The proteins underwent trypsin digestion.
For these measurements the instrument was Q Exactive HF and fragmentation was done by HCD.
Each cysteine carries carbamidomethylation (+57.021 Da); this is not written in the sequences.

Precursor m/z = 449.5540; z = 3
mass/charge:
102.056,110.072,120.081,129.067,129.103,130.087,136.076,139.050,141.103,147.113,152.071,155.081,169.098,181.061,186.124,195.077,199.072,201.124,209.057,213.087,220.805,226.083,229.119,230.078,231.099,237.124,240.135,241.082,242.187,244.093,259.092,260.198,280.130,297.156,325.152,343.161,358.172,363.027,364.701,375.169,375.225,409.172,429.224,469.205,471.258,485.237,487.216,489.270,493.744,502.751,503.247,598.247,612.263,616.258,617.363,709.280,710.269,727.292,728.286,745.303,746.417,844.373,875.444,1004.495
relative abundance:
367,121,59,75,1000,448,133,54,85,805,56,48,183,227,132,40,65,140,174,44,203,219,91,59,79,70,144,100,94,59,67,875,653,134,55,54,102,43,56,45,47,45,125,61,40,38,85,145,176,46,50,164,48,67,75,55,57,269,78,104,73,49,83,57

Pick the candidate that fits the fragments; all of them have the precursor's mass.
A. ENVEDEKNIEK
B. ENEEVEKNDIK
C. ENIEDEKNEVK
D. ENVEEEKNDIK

Selected: D, ENVEEEKNDIK. How many b and y ions does each candidate match? 7 for A, 7 for B, 6 for C and 11 for D.

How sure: 99%
Assignments: 147.113: y1+, 260.198: y2+, 375.225: y3+, 489.270: y4+, 617.363: y5+, 746.417: y6+, 875.444: y7+, 1004.495: y8+, 502.751: y8++, 244.093: b2+, 343.161: b3+, 129.103: y1-H2O+, 130.087: y1-NH3+, 242.187: y2-H2O+, 471.258: y4-H2O+, 364.701: y6-H2O++, 429.224: y7-H2O++, 493.744: y8-H2O++, 226.083: b2-H2O+, 325.152: b3-H2O+, 102.056: a1+, 201.124: internal VE-CO, 229.119: internal VE, 230.078: internal ND, 231.099: internal EE-CO, 241.082: internal EE-H2O, 259.092: internal EE, 358.172: internal KND, 487.216: internal EKND